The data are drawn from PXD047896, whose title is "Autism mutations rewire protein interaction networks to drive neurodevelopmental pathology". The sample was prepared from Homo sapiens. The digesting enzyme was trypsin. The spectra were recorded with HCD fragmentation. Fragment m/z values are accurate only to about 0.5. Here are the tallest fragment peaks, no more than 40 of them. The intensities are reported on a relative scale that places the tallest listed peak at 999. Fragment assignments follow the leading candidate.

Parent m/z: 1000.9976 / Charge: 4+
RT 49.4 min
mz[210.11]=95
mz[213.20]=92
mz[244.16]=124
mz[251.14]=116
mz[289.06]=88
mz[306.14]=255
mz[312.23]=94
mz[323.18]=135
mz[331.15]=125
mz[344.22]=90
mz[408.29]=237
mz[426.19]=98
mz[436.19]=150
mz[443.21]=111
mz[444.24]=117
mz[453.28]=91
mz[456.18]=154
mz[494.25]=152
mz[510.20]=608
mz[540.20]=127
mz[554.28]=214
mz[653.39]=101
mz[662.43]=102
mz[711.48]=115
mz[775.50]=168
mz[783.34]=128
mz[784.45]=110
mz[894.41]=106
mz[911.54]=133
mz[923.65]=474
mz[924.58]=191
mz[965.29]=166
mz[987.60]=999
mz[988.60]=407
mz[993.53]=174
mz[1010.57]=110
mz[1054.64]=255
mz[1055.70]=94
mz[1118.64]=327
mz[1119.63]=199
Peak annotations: {"312.23": "a3", "323.18": "b3-17", "436.19": "b4-17", "453.28": "b4", "540.20": "b5", "662.43": "y5", "775.50": "y6", "783.34": "b7", "894.41": "b8-17", "911.54": "b8", "987.60": "y8", "988.60": "y8 M+1", "993.53": "b9-17", "1010.57": "b9", "1118.64": "y9", "1119.63": "y9 M+1"}
Sequence: QPNISDQQVSALSYSDQIQQPLTNQVMPDIVM[+15.9949]LQR
Chance of being right: 90%
Molecular formula: C170H278N48O59S2 | Precursor mass error: -1.4 ppm | Cleavages seen: 9 of 34 | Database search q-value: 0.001 | From protein: Dual specificity tyrosine-phosphorylation-regulated kinase 1A (DYRK1A, Q13627) | Residues: 45-79 | Species: Homo sapiens | Order taken from the database: Q1-I4, D6-Q7, S10-V26, P28-D29, V31-R35